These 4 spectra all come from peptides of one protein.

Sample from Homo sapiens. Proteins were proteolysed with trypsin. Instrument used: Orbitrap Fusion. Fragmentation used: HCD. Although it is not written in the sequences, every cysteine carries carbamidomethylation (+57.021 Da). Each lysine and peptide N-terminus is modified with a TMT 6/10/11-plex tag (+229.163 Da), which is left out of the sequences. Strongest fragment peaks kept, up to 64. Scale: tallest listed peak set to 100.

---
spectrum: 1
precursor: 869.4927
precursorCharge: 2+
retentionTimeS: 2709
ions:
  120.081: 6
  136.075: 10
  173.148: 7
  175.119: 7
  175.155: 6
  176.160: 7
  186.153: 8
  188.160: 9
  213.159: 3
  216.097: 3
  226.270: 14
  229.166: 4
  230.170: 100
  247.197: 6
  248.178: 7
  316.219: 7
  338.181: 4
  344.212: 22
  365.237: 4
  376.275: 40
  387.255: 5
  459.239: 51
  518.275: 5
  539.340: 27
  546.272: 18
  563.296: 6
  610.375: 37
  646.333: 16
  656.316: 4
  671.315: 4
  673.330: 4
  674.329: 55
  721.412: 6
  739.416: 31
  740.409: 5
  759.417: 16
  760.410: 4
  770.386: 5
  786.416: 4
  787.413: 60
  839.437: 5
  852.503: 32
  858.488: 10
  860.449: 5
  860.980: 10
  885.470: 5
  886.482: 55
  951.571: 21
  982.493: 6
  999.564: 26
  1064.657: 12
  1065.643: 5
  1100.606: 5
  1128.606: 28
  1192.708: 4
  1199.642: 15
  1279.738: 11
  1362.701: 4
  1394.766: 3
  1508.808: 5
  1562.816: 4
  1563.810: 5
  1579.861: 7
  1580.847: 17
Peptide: NDSQLVIEAYK (confidence 99%)
Interpreted peaks: 230.17: whole tag, 787.41: b5, 886.48: b6, 674.33: b4, 459.24: b2, 376.28: y1, 610.38: y3, 852.50: y5, 739.42: y4, 1128.61: b8, 539.34: y2, 999.56: b7, 344.21: b1, 951.57: y6, 546.27: b3, 646.33: a4, 759.42: a5, 1199.64: b9, 1064.66: y7, 1279.74: y9, 136.08: imm. Y, 858.49: a6, 860.98: precursor-NH3++, 316.22: a1, 721.41: y4-H2O, 518.28: a3, 770.39: b5-NH3, 1100.61: a8, 1362.70: b10, 656.32: b4-H2O, 1192.71: y8, 213.16: internal LV, 216.10: internal SQ, 1394.77: y10

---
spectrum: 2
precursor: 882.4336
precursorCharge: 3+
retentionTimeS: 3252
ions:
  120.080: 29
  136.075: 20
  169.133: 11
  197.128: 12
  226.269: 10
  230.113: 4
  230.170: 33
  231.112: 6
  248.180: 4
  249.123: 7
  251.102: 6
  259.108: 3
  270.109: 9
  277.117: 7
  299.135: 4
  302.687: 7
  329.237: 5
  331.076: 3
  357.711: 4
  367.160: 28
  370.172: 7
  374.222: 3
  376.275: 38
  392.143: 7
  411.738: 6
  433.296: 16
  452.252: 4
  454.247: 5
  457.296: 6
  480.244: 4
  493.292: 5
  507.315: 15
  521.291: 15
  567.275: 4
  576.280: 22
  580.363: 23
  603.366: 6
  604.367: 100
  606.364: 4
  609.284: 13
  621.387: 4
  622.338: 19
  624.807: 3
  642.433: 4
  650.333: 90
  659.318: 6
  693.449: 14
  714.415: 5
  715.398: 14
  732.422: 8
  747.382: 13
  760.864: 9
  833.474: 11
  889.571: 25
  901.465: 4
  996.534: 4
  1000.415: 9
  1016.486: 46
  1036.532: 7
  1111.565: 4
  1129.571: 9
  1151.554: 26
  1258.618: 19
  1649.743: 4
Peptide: SGFEPPGDIEFEDYTQPMK (confidence 99%)
Interpreted peaks: 604.37: y3, 650.33: b4, 1016.49: b8, 376.28: y1, 230.17: whole tag, 120.08: imm. F, 367.16: internal PPGD, 136.08: imm. Y, 622.34: a4, 1258.62: b10, 521.29: b3, 507.32: y2, 715.40: y4-NH3, 747.38: b5, 609.28: internal PPGDIE, 833.47: y5, 270.11: internal PGD, 1129.57: b9, 732.42: y4, 277.12: internal FE, 392.14: internal FED, 302.69: y3++, 249.12: internal FE-CO, 493.29: a3, 714.42: y4-H2O, 1649.74: b13, 230.11: internal TQ, 480.24: internal PPGDI, 901.47: b7, 996.53: y6, 1111.57: y7, 259.11: internal FE-H2O, 374.22: b2

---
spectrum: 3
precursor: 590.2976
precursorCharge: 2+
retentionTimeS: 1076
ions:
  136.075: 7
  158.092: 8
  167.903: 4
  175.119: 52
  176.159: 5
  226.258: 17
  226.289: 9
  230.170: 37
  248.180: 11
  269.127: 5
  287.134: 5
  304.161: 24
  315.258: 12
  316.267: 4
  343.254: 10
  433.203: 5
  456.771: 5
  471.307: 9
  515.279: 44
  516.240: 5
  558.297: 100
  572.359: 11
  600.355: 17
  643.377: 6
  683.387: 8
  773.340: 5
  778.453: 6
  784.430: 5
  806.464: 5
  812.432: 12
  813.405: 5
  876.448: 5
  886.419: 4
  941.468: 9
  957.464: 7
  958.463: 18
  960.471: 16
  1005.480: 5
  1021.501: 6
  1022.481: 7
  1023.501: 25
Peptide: IQEM(+15.99)EER (confidence 99%)
Interpreted peaks: 558.30: precursor-CH4SO++, 175.12: y1, 230.17: whole tag, 304.16: y2, 600.36: b3, 315.26: a1, 812.43: b5-CH4SO, 572.36: a3, 343.25: b1, 471.31: b2, 158.09: y1-NH3, 683.39: b4-CH4SO, 516.24: y4-CH4SO, 773.34: y6-CH4SO, 433.20: y3, 287.13: y2-NH3, 1005.48: b6

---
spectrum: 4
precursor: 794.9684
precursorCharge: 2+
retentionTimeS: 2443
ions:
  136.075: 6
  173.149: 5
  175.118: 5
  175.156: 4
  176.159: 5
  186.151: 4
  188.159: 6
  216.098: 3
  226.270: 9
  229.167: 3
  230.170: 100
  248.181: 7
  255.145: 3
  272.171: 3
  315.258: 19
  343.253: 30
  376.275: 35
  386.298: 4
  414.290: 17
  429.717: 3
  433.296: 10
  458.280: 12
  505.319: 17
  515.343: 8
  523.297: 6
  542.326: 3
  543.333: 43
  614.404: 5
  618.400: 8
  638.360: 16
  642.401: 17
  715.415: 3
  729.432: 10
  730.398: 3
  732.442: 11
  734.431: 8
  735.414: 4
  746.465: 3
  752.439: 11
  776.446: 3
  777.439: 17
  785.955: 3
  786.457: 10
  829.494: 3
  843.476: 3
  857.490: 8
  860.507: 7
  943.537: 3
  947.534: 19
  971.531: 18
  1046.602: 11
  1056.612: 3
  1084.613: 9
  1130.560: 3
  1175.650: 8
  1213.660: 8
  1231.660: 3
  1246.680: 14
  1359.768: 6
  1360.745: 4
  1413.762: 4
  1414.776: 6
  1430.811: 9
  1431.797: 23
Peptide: LAEVSQNIEK (confidence 99%)
Interpreted peaks: 230.17: whole tag, 543.33: b3, 376.28: y1, 343.25: b1, 947.53: y6, 315.26: a1, 971.53: b7, 414.29: b2, 505.32: y2, 642.40: b4, 1246.68: y9, 732.44: y4, 1046.60: y7, 729.43: b5, 786.46: precursor-NH3++, 1084.61: b8, 1213.66: b9, 515.34: a3, 1175.65: y8, 857.49: b6, 618.40: y3, 860.51: y5, 614.40: a4, 386.30: a2, 216.10: internal SQ, 785.96: precursor-H2O++, 843.48: y5-NH3, 943.54: a7, 829.49: a6, 715.42: y4-NH3

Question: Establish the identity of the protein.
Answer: Formin-binding protein 1 (FNBP1, Q96RU3).

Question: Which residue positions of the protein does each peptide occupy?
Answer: IQEMEER (216-222), NDSQLVIEAYK (263-273), SGFEPPGDIEFEDYTQPMK (274-292), LAEVSQNIEK (458-467).

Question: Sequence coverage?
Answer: 47 out of 617 residues (8%).